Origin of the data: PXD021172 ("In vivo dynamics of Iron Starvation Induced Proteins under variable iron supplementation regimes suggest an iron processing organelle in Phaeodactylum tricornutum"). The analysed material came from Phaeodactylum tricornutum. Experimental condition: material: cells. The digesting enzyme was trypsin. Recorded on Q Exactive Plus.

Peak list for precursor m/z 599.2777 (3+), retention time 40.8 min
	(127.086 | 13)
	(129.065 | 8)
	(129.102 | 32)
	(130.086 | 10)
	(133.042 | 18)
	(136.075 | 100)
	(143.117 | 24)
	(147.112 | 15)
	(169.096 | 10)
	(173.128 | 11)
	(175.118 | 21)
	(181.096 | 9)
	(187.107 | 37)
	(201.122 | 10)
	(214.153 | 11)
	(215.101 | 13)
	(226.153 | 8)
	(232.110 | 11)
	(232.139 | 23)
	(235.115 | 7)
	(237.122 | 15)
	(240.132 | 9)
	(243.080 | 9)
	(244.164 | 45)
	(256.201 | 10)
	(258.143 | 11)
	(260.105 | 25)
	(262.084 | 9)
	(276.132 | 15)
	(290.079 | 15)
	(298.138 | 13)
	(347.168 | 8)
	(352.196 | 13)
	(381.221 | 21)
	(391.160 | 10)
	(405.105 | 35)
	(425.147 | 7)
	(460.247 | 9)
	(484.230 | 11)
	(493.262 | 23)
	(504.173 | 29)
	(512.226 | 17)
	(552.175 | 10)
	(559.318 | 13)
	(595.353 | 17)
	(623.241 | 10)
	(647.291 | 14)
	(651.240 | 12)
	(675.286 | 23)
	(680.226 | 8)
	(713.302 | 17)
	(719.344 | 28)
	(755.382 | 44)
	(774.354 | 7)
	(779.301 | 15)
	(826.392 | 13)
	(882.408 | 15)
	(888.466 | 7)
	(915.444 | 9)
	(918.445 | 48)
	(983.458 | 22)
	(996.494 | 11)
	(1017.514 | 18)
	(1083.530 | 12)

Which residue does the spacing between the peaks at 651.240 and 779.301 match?
The distance between the peaks is 128.061, which fits the residue mass of glutamine (Q), 128.059.

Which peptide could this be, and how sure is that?
VC[Carbamidomethyl]EDFQVYC[Carbamidomethyl]TLHPK
Confidence in the match: confident, 99%

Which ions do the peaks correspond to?
- y1-H2O, 129.102
- y1-NH3, 130.086
- Imm-C(cam), 133.042
- Imm-Y, 136.075
- y1, 147.112
- y2-H2O, 226.153
- a2, 232.110
- y2, 244.164
- b2, 260.105
- internal TLH, 352.196
- y3, 381.221
- internal DFQ, 391.160
- internal C[Carbamidomethyl]ED, 405.105
- internal YC[Carbamidomethyl]T, 425.147
- b4, 504.173
- internal C[Carbamidomethyl]TLH, 512.226
- internal C[Carbamidomethyl]EDF, 552.175
- y5, 595.353
- a5, 623.241
- b5, 651.240
- y6, 755.382
- b6, 779.301
- y7, 918.445
- y8, 1017.514